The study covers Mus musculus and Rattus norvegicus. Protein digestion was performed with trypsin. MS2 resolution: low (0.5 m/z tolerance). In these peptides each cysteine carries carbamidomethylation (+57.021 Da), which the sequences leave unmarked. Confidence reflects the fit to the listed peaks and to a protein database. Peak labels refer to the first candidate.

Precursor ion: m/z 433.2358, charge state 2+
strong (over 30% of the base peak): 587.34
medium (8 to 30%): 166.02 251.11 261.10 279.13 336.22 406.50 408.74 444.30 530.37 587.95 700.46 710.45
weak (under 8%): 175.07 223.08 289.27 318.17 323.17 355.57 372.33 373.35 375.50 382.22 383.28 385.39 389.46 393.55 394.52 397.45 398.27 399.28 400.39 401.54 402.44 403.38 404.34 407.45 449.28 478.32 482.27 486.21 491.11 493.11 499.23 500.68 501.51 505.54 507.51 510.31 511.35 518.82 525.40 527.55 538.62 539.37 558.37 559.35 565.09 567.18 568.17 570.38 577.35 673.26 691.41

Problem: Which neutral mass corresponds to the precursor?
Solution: Evaluating 2 × (m/z − 1.00728) gives 864.457 Da.

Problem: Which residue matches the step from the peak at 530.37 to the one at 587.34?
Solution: A residue mass of 57.02, that of glycine (G), matches the observed gap of 56.97.

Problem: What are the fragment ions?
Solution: 166.02: b1, 175.07: y1, 251.11: a2, 261.10: b2-H2O, 279.13: b2, 289.27: y2, 318.17: b3-H2O, 336.22: b3, 449.28: b4, 530.37: y4, 577.35: b5, 587.34: y5, 691.41: b6, 700.46: y6

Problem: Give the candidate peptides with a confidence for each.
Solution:
  [Formyl]-HLGLQNR, probability 0.85

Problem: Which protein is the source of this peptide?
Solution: Mesoderm-specific transcript protein (Mest, Q07646, Mus musculus), residues 133 to 139; number of other genes with the same peptide: 1.

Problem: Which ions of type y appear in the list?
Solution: y1, y2, y4, y5 and y6.

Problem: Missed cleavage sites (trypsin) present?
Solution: Count: 0.

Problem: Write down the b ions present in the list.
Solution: b1, b2, b3, b4, b5 and b6.